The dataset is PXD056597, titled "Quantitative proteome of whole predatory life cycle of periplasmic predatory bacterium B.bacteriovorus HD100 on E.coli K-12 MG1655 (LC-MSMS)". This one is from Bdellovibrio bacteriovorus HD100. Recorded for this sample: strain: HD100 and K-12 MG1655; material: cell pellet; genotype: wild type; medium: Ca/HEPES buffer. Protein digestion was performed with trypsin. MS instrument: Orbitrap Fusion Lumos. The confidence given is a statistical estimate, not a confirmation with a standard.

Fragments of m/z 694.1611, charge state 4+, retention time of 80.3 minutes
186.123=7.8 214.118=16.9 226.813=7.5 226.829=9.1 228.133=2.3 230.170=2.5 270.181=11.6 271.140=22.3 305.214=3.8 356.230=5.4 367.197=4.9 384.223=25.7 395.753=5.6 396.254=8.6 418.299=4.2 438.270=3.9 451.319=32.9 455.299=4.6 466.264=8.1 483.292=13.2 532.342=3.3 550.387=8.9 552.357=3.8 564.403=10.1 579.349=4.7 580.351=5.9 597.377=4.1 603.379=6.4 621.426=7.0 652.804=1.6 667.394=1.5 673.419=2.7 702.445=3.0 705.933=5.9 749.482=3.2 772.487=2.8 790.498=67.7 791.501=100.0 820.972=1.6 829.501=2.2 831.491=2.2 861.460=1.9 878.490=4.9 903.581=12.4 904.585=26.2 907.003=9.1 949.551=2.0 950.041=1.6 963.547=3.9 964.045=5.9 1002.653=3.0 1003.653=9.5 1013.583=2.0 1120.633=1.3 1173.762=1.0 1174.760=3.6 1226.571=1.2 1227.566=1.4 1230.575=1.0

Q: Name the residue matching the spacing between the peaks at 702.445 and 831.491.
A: It works out to 129.046, which fits glutamate (E) (residue mass 129.043).

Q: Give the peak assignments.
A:
305.214 → intact tag
451.319 → y1
532.342 → b2
550.387 → y2
603.379 → b3
621.426 → y3
702.445 → b4
705.933 → b7++
749.482 → y4
820.972 → b9++
831.491 → b5
878.490 → b10++
907.003 → b11++
963.547 → b12++
964.045 → b12++ isotope

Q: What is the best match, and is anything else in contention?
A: (+304.21)-NLAVEFK(+304.21)TEDGIVQAVK(+304.21) [almost certain, 98%]

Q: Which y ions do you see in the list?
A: y1, y2, y3 and y4.